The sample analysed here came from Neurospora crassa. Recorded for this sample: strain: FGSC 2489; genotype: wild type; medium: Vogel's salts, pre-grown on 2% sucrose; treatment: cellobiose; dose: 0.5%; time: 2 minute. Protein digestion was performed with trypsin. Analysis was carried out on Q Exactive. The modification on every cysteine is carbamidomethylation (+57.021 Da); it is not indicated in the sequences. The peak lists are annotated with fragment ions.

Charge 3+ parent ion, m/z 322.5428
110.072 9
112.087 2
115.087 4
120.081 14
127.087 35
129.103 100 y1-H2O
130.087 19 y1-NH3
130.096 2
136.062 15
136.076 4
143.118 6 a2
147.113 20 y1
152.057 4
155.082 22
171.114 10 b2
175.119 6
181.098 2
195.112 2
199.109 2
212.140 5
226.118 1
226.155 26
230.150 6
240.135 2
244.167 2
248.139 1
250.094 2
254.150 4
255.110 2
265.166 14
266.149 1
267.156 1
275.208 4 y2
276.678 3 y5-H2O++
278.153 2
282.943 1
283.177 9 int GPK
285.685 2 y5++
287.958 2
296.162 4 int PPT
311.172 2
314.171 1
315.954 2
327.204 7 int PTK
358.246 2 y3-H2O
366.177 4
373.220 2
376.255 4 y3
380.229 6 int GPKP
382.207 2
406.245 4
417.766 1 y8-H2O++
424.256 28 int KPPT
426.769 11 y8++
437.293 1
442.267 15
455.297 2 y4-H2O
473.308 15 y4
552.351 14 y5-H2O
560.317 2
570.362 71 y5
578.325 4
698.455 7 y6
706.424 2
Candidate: IGPKPPTKK (99%)
Modifications: none
Cleavages seen: 8 of 8
Protein match: serine--tRNA ligase (NCU09594, Q7SBY2)
Organism: Neurospora crassa
Stretches of unproven order: none